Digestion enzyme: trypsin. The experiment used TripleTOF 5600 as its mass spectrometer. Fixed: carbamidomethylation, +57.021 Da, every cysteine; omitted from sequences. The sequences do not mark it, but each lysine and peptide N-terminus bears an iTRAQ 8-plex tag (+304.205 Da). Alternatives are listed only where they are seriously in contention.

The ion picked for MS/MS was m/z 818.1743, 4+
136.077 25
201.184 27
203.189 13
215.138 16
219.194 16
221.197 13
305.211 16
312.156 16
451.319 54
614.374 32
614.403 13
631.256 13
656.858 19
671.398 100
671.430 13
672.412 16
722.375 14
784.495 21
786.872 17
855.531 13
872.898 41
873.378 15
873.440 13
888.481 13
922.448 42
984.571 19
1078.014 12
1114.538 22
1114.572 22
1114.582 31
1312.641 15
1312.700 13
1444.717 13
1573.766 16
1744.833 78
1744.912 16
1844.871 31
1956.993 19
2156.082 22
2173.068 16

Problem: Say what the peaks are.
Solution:
136.077	immonium Y
215.138	int(TL)
305.211	intact tag
451.319	y1
614.374	y2
671.398	y3
722.375	b11++
784.495	y4
786.872	b12++
855.531	y5
872.898	b14++
888.481	b6
922.448	b15++
984.571	y6
1078.014	b18-H2O++
1114.582	b8
1312.700	b10
1744.833	b14
1956.993	b16
2156.082	y17
2173.068	b18

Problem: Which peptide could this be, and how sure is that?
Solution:
#1 RGPESGPEPTMEGDVLDTLEALGYK (confidence 99%)

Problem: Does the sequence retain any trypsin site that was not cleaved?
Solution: Yes: after R1 (1 in all).

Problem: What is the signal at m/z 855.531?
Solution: The identity of the m/z 855.531 peak is y5: the last 5 residues (ALGYK), charge 1+.